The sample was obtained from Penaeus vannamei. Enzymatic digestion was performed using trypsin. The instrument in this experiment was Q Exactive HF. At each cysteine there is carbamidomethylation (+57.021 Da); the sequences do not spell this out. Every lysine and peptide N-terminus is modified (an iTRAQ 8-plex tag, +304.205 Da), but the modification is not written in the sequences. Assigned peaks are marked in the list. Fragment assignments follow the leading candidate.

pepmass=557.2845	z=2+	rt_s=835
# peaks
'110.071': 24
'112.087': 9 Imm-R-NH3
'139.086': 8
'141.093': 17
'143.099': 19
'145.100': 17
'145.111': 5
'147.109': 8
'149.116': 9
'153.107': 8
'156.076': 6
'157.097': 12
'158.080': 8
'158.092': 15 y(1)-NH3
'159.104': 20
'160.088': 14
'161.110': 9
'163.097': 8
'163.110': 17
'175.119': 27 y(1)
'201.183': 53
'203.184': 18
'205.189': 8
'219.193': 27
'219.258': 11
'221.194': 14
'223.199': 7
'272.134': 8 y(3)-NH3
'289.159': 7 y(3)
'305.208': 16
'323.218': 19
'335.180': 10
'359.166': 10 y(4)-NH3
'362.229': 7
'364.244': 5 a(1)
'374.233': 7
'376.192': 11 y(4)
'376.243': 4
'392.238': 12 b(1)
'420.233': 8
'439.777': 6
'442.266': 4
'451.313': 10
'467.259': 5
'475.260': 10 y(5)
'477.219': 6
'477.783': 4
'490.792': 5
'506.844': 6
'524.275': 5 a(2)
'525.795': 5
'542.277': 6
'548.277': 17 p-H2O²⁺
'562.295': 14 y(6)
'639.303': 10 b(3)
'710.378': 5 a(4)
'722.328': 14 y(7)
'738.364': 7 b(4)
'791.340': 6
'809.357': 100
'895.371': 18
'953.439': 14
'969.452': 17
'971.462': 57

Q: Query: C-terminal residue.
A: R, arginine.

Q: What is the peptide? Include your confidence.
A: SCSVSGGR
Conf.: very strong

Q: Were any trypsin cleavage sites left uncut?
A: The peptide contains none.

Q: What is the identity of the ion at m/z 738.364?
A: m/z 738.364 is identified as b(4), representing the first 4 residues (SCSV), charge 1+.